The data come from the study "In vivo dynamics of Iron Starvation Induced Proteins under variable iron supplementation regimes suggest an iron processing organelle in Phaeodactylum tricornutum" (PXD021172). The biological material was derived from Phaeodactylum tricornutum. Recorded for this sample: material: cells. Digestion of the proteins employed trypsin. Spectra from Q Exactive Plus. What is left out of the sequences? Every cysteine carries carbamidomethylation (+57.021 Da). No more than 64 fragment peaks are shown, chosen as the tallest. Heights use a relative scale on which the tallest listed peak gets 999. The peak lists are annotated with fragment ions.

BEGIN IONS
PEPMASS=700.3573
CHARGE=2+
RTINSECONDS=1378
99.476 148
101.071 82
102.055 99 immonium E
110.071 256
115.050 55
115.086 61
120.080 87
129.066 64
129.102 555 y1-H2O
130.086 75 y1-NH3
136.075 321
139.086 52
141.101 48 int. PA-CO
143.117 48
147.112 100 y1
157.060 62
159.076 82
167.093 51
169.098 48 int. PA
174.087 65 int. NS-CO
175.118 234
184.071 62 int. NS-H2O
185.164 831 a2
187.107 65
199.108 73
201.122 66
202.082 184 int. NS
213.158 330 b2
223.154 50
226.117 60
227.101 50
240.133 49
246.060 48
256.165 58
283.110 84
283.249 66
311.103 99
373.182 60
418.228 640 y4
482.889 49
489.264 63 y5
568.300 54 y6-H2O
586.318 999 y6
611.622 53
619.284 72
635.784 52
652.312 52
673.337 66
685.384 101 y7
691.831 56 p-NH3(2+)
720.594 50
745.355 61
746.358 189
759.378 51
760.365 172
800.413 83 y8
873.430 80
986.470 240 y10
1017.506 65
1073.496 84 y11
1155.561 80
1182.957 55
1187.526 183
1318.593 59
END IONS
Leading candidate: LVNSGEDVPAPSSK
Probability correct: 0.99
Matched intensity: 55%
Backbone bonds with an ion: 9 of 13
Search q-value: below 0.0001
Protein: Uncharacterized protein (PTTT1_LOCUS22937, A0A8J9SLY0)
Protein positions: 68-81
Organism: Phaeodactylum tricornutum
Residues whose order the peaks leave open: L1-V2, G5-E6, P11-S13